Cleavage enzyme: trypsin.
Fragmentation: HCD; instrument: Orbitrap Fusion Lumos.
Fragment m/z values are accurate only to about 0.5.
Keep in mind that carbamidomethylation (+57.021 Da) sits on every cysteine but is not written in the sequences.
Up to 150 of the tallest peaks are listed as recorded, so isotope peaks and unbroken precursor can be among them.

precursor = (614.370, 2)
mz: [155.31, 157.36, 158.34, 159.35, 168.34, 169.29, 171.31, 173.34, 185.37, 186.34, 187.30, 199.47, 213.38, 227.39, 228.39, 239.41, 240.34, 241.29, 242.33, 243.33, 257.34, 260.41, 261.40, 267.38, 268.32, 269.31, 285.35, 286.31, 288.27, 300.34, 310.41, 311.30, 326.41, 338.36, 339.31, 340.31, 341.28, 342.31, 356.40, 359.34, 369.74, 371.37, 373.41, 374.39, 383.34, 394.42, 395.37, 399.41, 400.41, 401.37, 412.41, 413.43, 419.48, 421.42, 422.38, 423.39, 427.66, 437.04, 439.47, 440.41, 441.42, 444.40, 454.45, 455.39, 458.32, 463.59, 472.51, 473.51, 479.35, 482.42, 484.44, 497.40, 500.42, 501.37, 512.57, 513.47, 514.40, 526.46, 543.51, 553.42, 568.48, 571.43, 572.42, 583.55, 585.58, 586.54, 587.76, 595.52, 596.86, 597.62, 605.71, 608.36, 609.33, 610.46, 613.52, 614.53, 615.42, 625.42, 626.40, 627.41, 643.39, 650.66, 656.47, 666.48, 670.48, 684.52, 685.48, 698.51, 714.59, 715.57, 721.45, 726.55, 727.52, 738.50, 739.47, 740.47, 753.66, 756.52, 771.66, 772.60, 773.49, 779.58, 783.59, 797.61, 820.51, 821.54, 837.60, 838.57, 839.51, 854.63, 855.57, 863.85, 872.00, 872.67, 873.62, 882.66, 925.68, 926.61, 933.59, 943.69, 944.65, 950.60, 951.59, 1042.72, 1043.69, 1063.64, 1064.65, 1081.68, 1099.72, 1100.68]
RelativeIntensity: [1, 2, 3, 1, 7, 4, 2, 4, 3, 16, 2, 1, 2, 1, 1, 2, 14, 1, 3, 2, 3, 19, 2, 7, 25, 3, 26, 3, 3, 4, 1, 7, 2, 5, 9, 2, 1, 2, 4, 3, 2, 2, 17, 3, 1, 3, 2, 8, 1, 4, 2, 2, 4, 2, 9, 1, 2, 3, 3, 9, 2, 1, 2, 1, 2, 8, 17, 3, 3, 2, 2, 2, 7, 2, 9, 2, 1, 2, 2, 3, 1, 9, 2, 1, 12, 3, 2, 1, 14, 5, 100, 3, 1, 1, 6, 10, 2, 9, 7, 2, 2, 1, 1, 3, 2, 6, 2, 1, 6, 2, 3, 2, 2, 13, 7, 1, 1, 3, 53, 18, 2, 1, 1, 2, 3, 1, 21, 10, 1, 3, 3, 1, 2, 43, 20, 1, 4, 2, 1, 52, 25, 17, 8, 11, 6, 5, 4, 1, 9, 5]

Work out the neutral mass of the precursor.
Multiplying (m/z − 1.00728) by 2 gives a neutral mass of 1226.725 Da.

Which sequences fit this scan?
QGVATGEIVILK
Conf.: almost certain, 99%
Could also be: nothing close

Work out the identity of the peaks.
260.41,y2
373.41,y3
472.51,y4
585.58,y5
714.59,y6
771.66,y7
872.67,y8
943.69,y9
1042.72,y10
1099.72,y11
186.34,b2
285.35,b3
756.52,b8
855.57,b9
242.33,y2-H2O
854.63,y8-H2O
925.68,y9-H2O
463.59,y9-H2O(2+)
268.32,b3-NH3
338.36,b4-H2O
339.31,b4-NH3
440.41,b5-NH3
625.42,b7-H2O
738.50,b8-H2O
837.60,b9-H2O
950.60,b10-H2O
257.34,a3
605.71,prec-H2O(2+)
374.39,y3 M+1
441.42,b5-NH3 M+1
473.51,y4 M+1
586.54,y5 M+1
715.57,y6 M+1
772.60,y7 M+1
873.62,y8 M+1
926.61,y9-H2O M+1
944.65,y9 M+1
951.59,b10-H2O M+1
1043.69,y10 M+1
1100.68,y11 M+1

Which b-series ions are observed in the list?
b2, b3, b8 and b9.